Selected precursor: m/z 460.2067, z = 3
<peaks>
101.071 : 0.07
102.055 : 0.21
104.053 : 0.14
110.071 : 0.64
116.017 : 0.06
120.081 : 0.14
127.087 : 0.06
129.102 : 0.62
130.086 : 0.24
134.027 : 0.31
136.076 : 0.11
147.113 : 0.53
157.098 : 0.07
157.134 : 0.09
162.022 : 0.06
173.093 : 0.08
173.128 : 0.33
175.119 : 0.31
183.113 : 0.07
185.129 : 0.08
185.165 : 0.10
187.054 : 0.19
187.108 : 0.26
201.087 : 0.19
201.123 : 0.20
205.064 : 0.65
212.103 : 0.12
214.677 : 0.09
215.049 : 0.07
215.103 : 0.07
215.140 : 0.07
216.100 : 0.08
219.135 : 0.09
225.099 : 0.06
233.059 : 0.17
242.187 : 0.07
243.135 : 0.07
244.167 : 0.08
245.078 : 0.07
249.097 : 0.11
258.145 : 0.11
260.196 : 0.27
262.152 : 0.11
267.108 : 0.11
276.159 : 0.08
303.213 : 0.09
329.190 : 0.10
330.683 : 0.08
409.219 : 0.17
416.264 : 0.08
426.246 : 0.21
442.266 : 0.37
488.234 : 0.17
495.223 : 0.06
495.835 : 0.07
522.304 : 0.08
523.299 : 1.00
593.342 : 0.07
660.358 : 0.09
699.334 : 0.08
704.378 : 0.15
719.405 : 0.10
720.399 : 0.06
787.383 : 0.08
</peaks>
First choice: C[Carboxymethyl]AEDIEHPPPGR (99%)
Modified residues: carboxymethylation on C1
Formula: C57H87N17O21S
Theoretical neutral mass: 1377.5983 Da
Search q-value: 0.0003
Order taken from the database: C1-A2, E3-E6, P10-G11
Peak assignments: E immonium (102.055) | H immonium (110.071) | a1+ (134.027) | y1+ (175.119) | a2+ (205.064) | b2-H2O+ (215.049) | b2+ (233.059) | y5++ (262.152) | y3+ (329.190) | y6++ (330.683) | y4-NH3+ (409.219) | y4+ (426.246) | internal DIEH (495.223) | y5+ (523.299) | y6+ (660.358)

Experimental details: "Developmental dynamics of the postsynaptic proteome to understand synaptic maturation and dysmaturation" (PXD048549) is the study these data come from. Species listed for the study: Callithrix jacchus and Mus musculus. Recorded for this sample: health: normal; time: adult; extract: postsynaptic density fraction. The peptides come from proteins digested with trypsin. How were the spectra acquired? On Q Exactive HF-X, using HCD.